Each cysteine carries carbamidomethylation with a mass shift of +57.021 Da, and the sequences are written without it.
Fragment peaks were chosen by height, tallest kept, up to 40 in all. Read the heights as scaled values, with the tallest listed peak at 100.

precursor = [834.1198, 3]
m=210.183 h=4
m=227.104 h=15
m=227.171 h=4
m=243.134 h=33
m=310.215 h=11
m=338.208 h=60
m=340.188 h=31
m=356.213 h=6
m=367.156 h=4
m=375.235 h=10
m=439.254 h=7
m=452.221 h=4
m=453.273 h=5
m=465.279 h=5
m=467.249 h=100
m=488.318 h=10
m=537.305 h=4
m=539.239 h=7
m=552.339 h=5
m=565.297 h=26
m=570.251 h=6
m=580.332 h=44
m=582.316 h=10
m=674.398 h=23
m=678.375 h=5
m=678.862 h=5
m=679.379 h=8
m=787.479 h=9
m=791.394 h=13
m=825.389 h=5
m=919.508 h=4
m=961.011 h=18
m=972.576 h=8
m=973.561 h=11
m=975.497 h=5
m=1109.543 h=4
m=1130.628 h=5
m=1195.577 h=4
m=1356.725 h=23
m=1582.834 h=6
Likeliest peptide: (pyro)-QLIELPELPQPESAGQLWLTVR
Estimated confidence: very strong, 99%
Mods: cyclisation to pyroglutamate on the N-terminus
Theoretical neutral mass: 2499.3373 Da
Order not fixed by the main ion series: Q1-I3, P6-L8, P9-Q10, P11-E12, S13-Q16, T20-R22
Peak labels: [(375.235, "y(3)"), (488.318, "y(4)"), (674.398, "y(5)"), (787.479, "y(6)"), (1130.628, "y(10)"), (1356.725, "y(12)"), (678.862, "y(12)(2+)"), (961.011, "y(17)(2+)"), (338.208, "b(3)"), (467.249, "b(4)"), (580.332, "b(5)"), (919.508, "b(8)"), (310.215, "a(3)"), (439.254, "a(4)"), (552.339, "a(5)"), (227.104, "int. PE"), (243.134, "int. IE"), (340.188, "int. ELP"), (453.273, "int. IELP"), (565.297, "int. PELPQ"), (570.251, "int. PESAGQ")]

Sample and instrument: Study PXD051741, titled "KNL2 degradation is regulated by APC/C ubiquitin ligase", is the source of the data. The sample derives from Arabidopsis thaliana. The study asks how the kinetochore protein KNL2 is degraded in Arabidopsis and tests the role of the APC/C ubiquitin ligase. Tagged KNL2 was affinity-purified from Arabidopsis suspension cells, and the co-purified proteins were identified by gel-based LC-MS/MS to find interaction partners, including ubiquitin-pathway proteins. The sample: extract: IgG bead affinity purification, in-gel tryptic digest. Protease for the digest: trypsin. Acquisition instrument: maXis.